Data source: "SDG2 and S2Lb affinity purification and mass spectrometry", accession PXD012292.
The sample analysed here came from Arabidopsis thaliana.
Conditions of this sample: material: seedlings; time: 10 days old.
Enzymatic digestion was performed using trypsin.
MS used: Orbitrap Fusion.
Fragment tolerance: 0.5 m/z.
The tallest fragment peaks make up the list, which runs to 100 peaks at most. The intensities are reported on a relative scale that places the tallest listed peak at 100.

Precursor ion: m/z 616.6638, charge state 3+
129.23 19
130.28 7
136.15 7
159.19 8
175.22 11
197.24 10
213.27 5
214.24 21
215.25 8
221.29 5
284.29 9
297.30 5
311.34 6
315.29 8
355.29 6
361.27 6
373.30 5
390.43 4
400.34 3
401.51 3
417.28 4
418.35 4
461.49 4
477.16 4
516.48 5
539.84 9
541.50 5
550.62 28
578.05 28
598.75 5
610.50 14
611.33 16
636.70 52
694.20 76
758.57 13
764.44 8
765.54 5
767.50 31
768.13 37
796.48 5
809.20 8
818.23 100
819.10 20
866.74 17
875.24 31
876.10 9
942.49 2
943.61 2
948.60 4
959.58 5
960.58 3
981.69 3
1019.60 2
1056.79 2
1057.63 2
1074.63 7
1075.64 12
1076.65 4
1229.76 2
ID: VNTFDGDFAQVLPLRR (very high)
Modified residues: none | Molecular formula: C83H130N24O24 | Error: +0.3 ppm | Share of listed intensity explained: 54% | Order not shown by the fragments: G6-D7, A9-L12, P13-R15
Fragment matches:
ion	m/z
y1	175.22
y4	541.50
y8++	477.16
y9++	550.62
y11++	636.70
y12++	694.20
y13++	767.50
y14++	818.23
y15++	875.24
b2	214.24
b3	315.29
y13-H2O++	758.57
y14-H2O++	809.20
b2-NH3	197.24
b3-H2O	297.30